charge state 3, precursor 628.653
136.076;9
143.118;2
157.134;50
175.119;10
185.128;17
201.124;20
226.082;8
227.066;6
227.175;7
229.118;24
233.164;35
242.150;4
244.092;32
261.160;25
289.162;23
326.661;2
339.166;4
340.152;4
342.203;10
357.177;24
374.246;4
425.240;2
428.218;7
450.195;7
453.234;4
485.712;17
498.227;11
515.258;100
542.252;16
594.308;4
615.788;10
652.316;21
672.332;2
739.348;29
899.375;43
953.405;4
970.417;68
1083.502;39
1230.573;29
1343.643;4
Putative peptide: ALQDLLFLAC[+57.0215]SHPENR
Certainty: likely, 75%
Lower-ranked matches: ALQDILFLAC[+57.0215]SHPENR [long shot, 25%]
Observed mass: 1882.937 Da
Marked peaks, taking the likeliest candidate:
| m/z | ion |
|---|---|
| 175.119 | y1 |
| 289.162 | y2 |
| 515.258 | y4 |
| 652.316 | y5 |
| 326.661 | y5 2+ |
| 739.348 | y6 |
| 899.375 | y7 |
| 450.195 | y7 2+ |
| 970.417 | y8 |
| 485.712 | y8 2+ |
| 1083.502 | y9 |
| 542.252 | y9 2+ |
| 1230.573 | y10 |
| 615.788 | y10 2+ |
| 1343.643 | y11 |
| 672.332 | y11 2+ |
| 185.128 | b2 |
| 428.218 | b4 |
| 498.227 | y4-NH3 |
| 157.134 | a2 |
| 201.124 | internal DL-CO |
| 227.175 | internal LL |
| 229.118 | internal DL |
| 233.164 | internal LF-CO |
| 242.150 | internal LQ |
| 244.092 | internal QD |
| 261.160 | internal LF |
| 342.203 | internal DLL |
| 357.177 | internal LQD |
| 374.246 | internal LLF |

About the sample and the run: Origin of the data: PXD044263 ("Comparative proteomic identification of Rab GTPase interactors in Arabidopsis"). The sample analysed here came from Arabidopsis thaliana. Recorded for this sample: strain: Col-0; material: roots; treatment: naphthyl acetic acid; dose: 5 µM; time: 3 days after treatment (17 days growth); medium: 0.3x Murashige and Skoog, 1% sucrose, liquid; extract: anti-GFP co-immunoprecipitation of crosslinked microsomes. Digestion enzyme: trypsin. Source instrument: Q Exactive.